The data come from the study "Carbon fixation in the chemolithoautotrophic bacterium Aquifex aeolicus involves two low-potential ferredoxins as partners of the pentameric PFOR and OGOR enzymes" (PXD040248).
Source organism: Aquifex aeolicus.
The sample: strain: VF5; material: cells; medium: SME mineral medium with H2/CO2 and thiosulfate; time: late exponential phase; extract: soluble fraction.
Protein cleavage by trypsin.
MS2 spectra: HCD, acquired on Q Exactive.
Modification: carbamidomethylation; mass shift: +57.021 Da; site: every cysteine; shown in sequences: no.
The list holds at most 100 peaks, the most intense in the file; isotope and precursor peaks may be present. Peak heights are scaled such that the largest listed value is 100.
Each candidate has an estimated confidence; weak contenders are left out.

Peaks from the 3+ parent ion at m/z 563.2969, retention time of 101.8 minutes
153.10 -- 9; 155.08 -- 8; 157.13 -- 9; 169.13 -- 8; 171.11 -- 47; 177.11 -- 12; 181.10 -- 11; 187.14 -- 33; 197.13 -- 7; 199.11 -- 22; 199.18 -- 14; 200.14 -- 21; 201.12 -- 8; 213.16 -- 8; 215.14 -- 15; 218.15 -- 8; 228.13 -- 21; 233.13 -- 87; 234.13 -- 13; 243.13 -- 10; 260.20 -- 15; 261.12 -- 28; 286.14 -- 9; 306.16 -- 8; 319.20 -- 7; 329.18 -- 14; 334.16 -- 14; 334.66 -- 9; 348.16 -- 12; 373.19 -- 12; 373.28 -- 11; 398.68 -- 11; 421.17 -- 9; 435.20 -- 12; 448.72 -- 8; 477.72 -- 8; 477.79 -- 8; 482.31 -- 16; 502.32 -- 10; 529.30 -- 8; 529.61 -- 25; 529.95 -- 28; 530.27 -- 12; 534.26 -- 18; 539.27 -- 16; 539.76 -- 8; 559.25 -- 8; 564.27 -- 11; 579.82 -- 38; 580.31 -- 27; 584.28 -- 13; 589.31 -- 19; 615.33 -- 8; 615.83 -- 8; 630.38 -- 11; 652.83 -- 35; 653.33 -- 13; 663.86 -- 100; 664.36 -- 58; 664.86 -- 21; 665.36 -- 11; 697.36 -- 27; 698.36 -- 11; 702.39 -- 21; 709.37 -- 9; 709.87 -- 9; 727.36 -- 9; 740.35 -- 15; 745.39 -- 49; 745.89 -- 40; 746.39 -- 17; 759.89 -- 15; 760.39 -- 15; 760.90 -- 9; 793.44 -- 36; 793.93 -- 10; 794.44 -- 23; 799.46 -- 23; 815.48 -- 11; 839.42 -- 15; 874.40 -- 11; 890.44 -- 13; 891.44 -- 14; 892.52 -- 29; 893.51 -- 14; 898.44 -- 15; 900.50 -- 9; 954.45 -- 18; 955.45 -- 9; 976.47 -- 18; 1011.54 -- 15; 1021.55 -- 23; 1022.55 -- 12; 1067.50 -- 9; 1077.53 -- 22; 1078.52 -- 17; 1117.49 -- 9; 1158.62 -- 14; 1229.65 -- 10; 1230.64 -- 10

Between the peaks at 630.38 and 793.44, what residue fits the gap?
The interval measures 163.06 and matches tyrosine (Y), residue mass 163.06.

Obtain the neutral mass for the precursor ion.
M = (m/z − 1.00728) × 3 = 1686.869 Da.

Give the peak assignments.
260.20 = y2 | 373.28 = y3 | 187.14 = y3 2+ | 502.32 = y4 | 630.38 = y5 | 793.44 = y6 | 892.52 = y7 | 1021.55 = y8 | 1158.62 = y9 | 579.82 = y9 2+ | 1229.65 = y10 | 615.33 = y10 2+ | 663.86 = y11 2+ | 745.39 = y12 2+ | 529.61 = y13 3+ | 199.11 = b2 | 334.16 = b6 2+ | 398.68 = b7 2+ | 181.10 = b2-H2O | 171.11 = a2 | 306.16 = int. PAH | 421.17 = int. YQE | 435.20 = int. PAHE | 534.26 = int. PAHEV | 334.66 = b6 2+ iso1 | 529.95 = y13 3+ iso1 | 580.31 = y9 2+ iso1 | 615.83 = y10 2+ iso1 | 664.36 = y11 2+ iso1 | 664.86 = y11 2+ iso2 | 665.36 = y11 2+ iso3 | 745.89 = y12 2+ iso1 | 746.39 = y12 2+ iso2 | 1022.55 = y8 iso1 | 1230.64 = y10 iso1

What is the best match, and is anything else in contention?
TPYPAHEVYQELLK (99%)
Probably mixed in: GITINITHVEYETAK (3+, m/z 563.63): 218.15 = y2 | 319.20 = y3 | 740.35 = y6 | 839.42 = y7 | 976.47 = y8